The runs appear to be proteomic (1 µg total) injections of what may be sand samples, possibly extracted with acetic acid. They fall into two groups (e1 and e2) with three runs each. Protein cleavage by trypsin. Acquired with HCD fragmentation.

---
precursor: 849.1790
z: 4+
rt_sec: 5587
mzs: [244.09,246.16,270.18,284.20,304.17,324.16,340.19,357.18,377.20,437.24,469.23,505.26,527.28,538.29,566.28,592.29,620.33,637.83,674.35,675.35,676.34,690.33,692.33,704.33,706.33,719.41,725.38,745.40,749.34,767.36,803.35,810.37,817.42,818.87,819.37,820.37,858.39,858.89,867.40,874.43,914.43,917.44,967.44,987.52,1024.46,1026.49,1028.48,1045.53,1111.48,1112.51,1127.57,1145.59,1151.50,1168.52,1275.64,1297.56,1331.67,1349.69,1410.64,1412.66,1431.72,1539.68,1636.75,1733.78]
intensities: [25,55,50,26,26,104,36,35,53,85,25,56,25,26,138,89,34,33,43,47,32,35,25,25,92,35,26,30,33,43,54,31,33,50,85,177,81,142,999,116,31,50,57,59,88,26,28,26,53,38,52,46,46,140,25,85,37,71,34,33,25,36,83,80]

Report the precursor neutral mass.
Multiplying (m/z − 1.00728) by 4 gives a neutral mass of 3392.687 Da.

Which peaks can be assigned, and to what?
867.40 = y16++, 820.37 = y7, 858.89 = y16-NH3++, 1168.52 = y11, 566.28 = internal-PPELE, 874.43 = b8, 324.16 = internal-PPE, 706.33 = y6, 592.29 = y5, 1024.46 = y9, 437.24 = internal-PPEL, 1297.56 = y12, 819.37 = y15++ isotope, 1636.75 = y15, 858.39 = y16-H2O++, 1733.78 = y16, 1349.69 = b13, 987.52 = b9, 967.44 = y8, 505.26 = y4, 246.16 = y2, 803.35 = y7-NH3, 1111.48 = y10, 377.20 = y3, 1127.57 = b11-H2O, 818.87 = y15++, 270.18 = internal-GVL, 1145.59 = b11, 1151.50 = y11-NH3, 674.35 = b6, 1331.67 = b13-H2O, 1539.68 = y14, 340.19 = internal-PEL, 357.18 = internal-LDQ, 1410.64 = y13, 810.37 = y15-NH3++, 745.40 = b7, 284.20 = b3, 304.17 = internal-FGV, 527.28 = b5, 244.09 = internal-DQ, 469.23 = internal-PELE, 1275.64 = b12-NH3, 1431.72 = b14-NH3

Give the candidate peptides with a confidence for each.
AVLDQFAELGTFGVLVPPELEGSGFNNSQMAR
Certainty: confident, 99%

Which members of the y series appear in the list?
y2, y3, y4, y5, y6, y7, y8, y9, y10, y11, y12, y13, y14, y15 and y16.

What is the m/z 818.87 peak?
The identity of the m/z 818.87 peak is y15++: the last 15 residues (PELEGSGFNNSQMAR), charge 2+.